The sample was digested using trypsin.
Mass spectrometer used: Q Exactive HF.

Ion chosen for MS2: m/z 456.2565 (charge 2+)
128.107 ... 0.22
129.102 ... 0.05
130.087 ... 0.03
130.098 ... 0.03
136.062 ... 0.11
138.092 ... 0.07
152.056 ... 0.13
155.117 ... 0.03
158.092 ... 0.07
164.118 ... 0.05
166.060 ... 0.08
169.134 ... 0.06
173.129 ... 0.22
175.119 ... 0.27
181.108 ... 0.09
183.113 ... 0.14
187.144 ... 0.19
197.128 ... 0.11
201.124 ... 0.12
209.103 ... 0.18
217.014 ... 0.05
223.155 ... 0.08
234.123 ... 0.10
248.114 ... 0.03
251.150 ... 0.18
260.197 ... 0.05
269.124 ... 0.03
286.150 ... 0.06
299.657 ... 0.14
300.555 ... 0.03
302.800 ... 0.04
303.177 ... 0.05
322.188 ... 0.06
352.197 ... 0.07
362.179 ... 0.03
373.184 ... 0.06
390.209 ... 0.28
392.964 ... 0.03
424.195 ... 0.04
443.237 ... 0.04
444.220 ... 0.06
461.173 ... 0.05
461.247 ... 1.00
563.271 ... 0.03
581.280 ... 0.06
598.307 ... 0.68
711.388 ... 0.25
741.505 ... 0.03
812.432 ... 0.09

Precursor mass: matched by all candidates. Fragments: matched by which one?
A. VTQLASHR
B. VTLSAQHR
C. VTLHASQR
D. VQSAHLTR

The answer is VTLHASQR, option C. Matched b and y ions: 4 for A, 6 for B, 9 for C and 2 for D.

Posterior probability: 99%
Interpreted peaks:
ion	m/z
y1	175.119
y2	303.177
y3	390.209
y4	461.247
y5	598.307
y5++	299.657
y6	711.388
y7	812.432
b2	201.124
y1-NH3	158.092
y2-NH3	286.150
y3-NH3	373.184
y4-H2O	443.237
y4-NH3	444.220
y5-NH3	581.280
b2-H2O	183.113
a2	173.129
HA-CO internal	181.108
HA internal	209.103
LH-CO internal	223.155
LH internal	251.150
LHA internal	322.188
TLH internal	352.197
HASQ internal	424.195